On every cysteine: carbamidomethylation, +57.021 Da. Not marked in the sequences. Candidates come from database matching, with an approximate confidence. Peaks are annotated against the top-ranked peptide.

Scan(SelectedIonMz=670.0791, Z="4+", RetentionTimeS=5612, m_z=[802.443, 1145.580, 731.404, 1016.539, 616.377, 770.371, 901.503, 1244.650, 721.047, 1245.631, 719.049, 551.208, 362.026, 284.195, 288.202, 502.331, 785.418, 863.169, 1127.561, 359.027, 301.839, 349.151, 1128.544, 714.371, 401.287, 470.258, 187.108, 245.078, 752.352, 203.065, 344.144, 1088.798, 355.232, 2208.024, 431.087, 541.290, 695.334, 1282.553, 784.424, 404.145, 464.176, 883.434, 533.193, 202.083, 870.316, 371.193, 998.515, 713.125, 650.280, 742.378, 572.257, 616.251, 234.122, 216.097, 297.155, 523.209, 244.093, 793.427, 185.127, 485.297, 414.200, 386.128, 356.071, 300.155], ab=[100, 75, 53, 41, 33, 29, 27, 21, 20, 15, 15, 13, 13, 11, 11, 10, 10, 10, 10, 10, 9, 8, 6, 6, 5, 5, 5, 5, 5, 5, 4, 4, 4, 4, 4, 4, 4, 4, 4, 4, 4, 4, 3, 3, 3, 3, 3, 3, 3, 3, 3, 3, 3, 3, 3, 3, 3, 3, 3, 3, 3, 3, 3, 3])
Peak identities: {"y2+ +LR": 288.202, "y3+ +I": 401.287, "y4+ +T": 502.331, "y5+ +N": 616.377, "y6+ +D": 731.404, "y7+ +A": 802.443, "y8+ +V": 901.503, "y9+ +D": 1016.539, "y10+ +E": 1145.580, "y11+ +V": 1244.650, "y21+": 2208.024, "b3+ +VAL": 284.195, "b4+ +A": 355.232, "b5+ +D": 470.258, "b6+ +A": 541.290, "b9+ +GDG": 770.371, "y6-NH3+": 714.371, "y7-H2O+": 784.424, "y7-NH3+": 785.418, "y9-H2O+": 998.515, "y10-H2O+": 1127.561, "y10-NH3+": 1128.544, "b8-H2O+": 695.334, "b9-H2O+": 752.352, "int(AL)": 185.127, "int(SN)": 202.083, "int(SD)": 203.065, "int(NT)": 216.097, "int(DAG)": 244.093, "int(ED)": 245.078, "int(LAD)": 300.155, "int(VED)": 344.144, "int(SNF)": 349.151, "int(ALAD)": 371.193, "int(DSNF)": 464.176}
Possible sequences:
1) VALADAGDGISDSNFVEDVADNTILR 99%
Calculated monoisotopic mass: 2676.2879 Da; Intensity explained: 75%; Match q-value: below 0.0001

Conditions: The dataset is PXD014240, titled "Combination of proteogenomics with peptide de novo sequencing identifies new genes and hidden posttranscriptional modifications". The sample originates from Sordaria macrospora. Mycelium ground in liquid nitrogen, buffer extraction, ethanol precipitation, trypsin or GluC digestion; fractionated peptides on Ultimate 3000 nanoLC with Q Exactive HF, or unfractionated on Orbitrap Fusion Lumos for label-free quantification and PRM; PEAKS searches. Recorded for this sample: strain: R19027 (wild type); genotype: wild type; genome: PRJNA391581; material: mycelium; time: 7 days; medium: BMM liquid medium; method: trypsin digestion, pH 8. The enzyme used for digestion was trypsin.